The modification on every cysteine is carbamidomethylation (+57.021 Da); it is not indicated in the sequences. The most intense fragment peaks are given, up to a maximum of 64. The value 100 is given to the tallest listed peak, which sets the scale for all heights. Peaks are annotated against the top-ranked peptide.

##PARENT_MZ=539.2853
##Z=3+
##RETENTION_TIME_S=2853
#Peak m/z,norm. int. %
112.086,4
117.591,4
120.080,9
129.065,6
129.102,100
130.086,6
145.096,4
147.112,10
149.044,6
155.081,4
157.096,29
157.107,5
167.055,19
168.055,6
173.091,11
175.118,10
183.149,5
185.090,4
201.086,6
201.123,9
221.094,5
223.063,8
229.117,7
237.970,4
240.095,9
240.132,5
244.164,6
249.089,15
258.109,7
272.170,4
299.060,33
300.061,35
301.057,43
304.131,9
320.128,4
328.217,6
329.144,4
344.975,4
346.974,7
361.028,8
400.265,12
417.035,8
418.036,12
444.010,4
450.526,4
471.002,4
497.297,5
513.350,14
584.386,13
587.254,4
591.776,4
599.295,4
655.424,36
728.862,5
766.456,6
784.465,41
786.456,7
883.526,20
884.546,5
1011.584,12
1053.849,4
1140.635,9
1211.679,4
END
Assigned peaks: 129.102 is a2, 784.465 is y7, 655.424 is y6, 157.096 is b2, 883.526 is y8, 249.089 is int M(ox)T, 513.350 is y4, 584.386 is y5, 1011.584 is y9, 400.265 is y3, 173.091 is int TA, 147.112 is y1, 240.095 is int EQ-18, 1140.635 is y10, 201.123 is int VE-28, 304.131 is b3, 229.117 is int VE, 258.109 is int EQ, 130.086 is y1-17, 766.456 is y7-18, 244.164 is y2, 201.086 is int AE, 328.217 is y6^2+, 221.094 is int M(ox)T-28, 497.297 is y9-18^2+, 240.132 is b3-64, 1211.679 is y11, 587.254 is b6-18, 329.144 is int AEQ, 112.086 is imm R-17, 155.081 is int TA-18, 145.096 is int TA-28, 320.128 is int M(ox)TA
Assignment: GVM(ox)TAEQVEAAIRPK (0.99)
Molecular formula: C68H118N20O23S
Precursor mass error: -3.6 ppm
Cleavages seen: 13 of 14
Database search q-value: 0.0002
Order not fixed by the main ion series: G1-V2

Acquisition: Species sampled: Nitrospira moscoviensis. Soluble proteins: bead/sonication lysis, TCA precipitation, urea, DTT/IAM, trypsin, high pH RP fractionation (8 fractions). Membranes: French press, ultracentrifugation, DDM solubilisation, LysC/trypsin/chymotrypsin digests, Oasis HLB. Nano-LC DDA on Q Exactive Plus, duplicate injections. Sample details: run type: fraction series; strain: M-1; genome: NZ_CP011801.1; material: cells; medium: NOB mineral salts medium with nitrite; setting: membrane bioreactor, steady state; extract: soluble protein fraction, high pH reversed-phase fractionated; fraction: high pH fraction 5. The proteins were cleaved with trypsin.